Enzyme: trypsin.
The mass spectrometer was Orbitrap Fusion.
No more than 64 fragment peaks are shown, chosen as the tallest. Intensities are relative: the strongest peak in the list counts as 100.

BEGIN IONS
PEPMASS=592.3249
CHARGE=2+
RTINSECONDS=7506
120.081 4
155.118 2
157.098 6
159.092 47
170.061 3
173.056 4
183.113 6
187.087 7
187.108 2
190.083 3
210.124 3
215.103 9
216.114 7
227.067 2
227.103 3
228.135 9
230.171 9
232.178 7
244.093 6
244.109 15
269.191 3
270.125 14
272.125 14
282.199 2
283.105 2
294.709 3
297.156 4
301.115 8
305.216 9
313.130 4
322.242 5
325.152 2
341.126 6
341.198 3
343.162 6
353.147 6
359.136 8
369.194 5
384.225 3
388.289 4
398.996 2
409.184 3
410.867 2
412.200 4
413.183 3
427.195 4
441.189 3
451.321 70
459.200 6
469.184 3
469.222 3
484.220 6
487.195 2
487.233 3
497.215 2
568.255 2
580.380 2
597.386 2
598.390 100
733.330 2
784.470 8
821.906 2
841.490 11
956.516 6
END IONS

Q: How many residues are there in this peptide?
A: Residue count: 8.

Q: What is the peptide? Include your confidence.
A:
1) AGVDGWFK[TMTpro] (firm)

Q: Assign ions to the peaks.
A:
451.321: y1
598.390: y2
784.470: y3
841.490: y4
956.516: y5
228.135: b3
343.162: b4
733.330: b7
580.380: y2-H2O
210.124: b3-H2O
325.152: b4-H2O
568.255: b6-H2O
157.098: internal-GV
173.056: internal-DG
187.108: internal-VD-CO
215.103: internal-VD
216.114: internal-GW-CO
244.109: internal-GW
272.125: internal-GVD
359.136: internal-DGW
120.081: immonium F
159.092: immonium W
305.216: tag ion

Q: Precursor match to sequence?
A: Calculation gives m/z 592.3252, hence an error of -0.5 ppm.